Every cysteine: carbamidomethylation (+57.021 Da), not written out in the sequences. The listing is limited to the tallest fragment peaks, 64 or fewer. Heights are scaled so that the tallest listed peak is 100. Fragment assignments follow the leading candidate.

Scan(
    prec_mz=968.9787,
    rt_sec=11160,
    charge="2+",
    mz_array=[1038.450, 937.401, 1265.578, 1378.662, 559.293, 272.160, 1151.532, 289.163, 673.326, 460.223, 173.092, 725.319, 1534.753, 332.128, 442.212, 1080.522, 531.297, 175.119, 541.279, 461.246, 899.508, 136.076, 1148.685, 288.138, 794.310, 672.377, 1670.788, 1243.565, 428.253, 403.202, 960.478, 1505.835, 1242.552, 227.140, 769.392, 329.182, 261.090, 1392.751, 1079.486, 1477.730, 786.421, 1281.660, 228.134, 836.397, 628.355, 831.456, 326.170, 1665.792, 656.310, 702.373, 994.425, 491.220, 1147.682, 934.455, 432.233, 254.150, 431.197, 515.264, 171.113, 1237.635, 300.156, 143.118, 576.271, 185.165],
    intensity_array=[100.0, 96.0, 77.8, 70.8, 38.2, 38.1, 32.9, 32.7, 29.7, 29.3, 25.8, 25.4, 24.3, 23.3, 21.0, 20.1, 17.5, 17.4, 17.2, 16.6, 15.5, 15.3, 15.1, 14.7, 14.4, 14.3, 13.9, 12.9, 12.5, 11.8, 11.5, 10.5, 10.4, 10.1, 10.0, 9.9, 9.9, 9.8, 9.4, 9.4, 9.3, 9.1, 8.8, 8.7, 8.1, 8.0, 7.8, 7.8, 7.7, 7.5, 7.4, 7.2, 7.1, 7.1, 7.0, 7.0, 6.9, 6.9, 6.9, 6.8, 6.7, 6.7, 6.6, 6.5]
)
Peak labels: {"175.119": "y1 +R", "289.163": "y3 +GG", "491.220": "y5 +SD", "725.319": "y7 +SF", "937.401": "y9 +PD", "1038.450": "y10 +T", "1151.532": "y11 +I", "576.271": "y11^2+", "1265.578": "y12 +N", "1378.662": "y13 +I", "1477.730": "y14 +V", "1534.753": "y15 +G", "1665.792": "y16 +M", "173.092": "b2 +TA", "272.160": "b3 +V", "403.202": "b4 +M", "460.223": "b5 +G", "559.293": "b6 +V", "672.377": "b7 +I", "786.421": "b8 +N", "899.508": "b9 +I", "254.150": "b3-H2O", "442.212": "b5-H2O", "541.279": "b6-H2O", "769.392": "b8-NH3", "1281.660": "b13-H2O", "531.297": "a6", "143.118": "int(AV-CO)", "171.113": "int(AV)", "228.134": "int(IN)", "288.138": "int(VMG)", "329.182": "int(NIT)"}
Interpretation: TAVMGVINITPDSFSDGGR (confidence 99%)
Modified residues: none | Mass error: +3.5 ppm | Matched intensity: 70% | Bond coverage: 13 of 18 | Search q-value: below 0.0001 | Neutral mass: 1935.943 Da | Order not fixed by the main ion series: T1-A2, P11-D12, S13-F14, S15-D16

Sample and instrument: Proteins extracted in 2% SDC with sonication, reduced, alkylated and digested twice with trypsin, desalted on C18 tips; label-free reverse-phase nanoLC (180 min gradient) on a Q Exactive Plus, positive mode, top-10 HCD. Recorded for this sample: organism: Synechococcus; treatment: cyanophage infection. Proteins were digested with trypsin. Precursors were fragmented using HCD.